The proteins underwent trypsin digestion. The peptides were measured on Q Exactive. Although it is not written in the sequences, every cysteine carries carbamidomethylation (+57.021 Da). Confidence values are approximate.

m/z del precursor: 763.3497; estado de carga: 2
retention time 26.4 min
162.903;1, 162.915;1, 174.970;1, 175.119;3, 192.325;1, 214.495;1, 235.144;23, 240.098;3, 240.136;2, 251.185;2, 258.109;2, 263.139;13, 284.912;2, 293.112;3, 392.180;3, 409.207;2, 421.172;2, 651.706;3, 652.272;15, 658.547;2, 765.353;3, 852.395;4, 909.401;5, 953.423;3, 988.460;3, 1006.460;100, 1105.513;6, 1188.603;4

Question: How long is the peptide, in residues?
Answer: Peptide length = 13 residues.

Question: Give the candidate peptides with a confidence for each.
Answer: VYEQPGSISCTER - 99%

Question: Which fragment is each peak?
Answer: 175.119 [y1 +R]; 652.272 [y5]; 765.353 [y6 +I]; 852.395 [y7 +S]; 909.401 [y8 +G]; 1006.460 [y9 +P]; 263.139 [b2 +VY]; 392.180 [b3 +E]; 988.460 [y9-H2O]; 235.144 [a2]; 240.098 [internal EQ-H2O]; 258.109 [internal EQ]; 293.112 [internal YE]; 421.172 [internal YEQ]

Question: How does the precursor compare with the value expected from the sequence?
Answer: Referenced to the computed m/z of 763.3512, the error is -2.0 ppm.

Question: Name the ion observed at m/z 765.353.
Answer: The peak at m/z 765.353 belongs to y6, i.e. the last 6 residues (ISCTER), charge 1+.